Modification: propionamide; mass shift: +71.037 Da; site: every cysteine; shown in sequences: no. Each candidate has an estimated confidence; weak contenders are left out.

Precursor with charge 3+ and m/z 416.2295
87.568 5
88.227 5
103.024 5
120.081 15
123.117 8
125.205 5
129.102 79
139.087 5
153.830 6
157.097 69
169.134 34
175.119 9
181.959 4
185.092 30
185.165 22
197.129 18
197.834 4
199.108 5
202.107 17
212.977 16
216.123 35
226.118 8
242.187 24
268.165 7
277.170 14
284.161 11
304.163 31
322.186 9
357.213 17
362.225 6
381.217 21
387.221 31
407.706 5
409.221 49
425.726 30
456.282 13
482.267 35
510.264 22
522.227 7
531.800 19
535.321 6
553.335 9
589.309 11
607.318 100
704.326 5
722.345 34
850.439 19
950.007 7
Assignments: y1 = 175.119; y2 = 322.186; y3 = 409.221; y4 = 510.264; y5 = 607.318; y5²⁺ = 304.163; y6 = 722.345; y7 = 850.439; y7²⁺ = 425.726; y8²⁺ = 482.267; y9²⁺ = 531.800; y10³⁺ = 387.221; b2 = 185.092; b3 = 284.161; y5-H2O = 589.309; y6-H2O = 704.326; a2 = 157.097; int. PV-CO = 169.134; int. PV = 197.129; int. PT = 199.108; int. LK = 242.187; int. LKD = 357.213; int. VLKD = 456.282; int. PVLKD = 553.335; Imm-F = 120.081
Putative peptide: SPVLKDPTSFR
P(correct): 0.99
Molecular formula: C56H91N15O17; Monoisotopic mass: 1245.6717 Da; Error: -4.1 ppm; Share of listed intensity explained: 69%; From protein: Adenine phosphoribosyltransferase (APRT, Q56JW4); Residues: 30-40; Taxon: Bos taurus; Residues the ladder does not order: none

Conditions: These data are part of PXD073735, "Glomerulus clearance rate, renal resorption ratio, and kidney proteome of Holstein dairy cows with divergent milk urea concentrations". The sample was obtained from Bos taurus. Sample conditions: strain: German Holstein; material: kidney cortex and medulla; medium: total mixed ration, 15% crude protein. Enzyme: trypsin. The experiment used Q Exactive HF as its mass spectrometer.